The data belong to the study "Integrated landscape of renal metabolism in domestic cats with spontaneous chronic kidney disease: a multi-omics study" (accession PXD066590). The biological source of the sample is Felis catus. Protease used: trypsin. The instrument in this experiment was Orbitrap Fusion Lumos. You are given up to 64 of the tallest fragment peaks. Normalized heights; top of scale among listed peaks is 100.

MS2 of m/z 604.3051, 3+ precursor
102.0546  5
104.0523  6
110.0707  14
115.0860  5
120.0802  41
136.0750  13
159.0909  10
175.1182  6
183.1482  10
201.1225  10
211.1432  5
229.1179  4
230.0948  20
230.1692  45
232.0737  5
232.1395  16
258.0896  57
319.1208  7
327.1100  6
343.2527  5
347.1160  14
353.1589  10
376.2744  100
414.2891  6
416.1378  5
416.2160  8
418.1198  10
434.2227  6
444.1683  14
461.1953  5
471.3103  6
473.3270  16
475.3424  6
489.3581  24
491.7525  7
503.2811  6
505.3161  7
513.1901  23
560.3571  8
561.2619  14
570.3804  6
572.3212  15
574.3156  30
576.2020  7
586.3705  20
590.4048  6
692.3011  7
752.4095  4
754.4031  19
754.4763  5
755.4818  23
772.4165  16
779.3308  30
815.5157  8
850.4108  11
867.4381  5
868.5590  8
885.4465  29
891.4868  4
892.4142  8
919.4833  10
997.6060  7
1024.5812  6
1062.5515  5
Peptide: (+229.16)-SWAPTFLSMDVDGR
Certainty: almost certain
Mods: a TMT 6/10/11-plex tag on the N-terminus | Elemental formula: C78[13C]4H124N19[15N]O24S | Calculated monoisotopic mass: 1809.8923 Da | Share of listed intensity explained: 30% | Bond coverage: 9 of 13 | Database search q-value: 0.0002 | Precursor neutral mass: 1809.893 Da
Labelled peaks:
- 104.0523: M immonium
- 120.0802: F immonium
- 159.0909: W immonium
- 175.1182: y1+
- 230.1692: whole tag
- 232.1395: y2+
- 503.2811: b2+
- 561.2619: y5+
- 574.3156: b3+
- 692.3011: y6+
- 754.4031: b5-H2O+
- 772.4165: b5+
- 779.3308: y7+
- 891.4868: a6+
- 892.4142: y8+
- 919.4833: b6+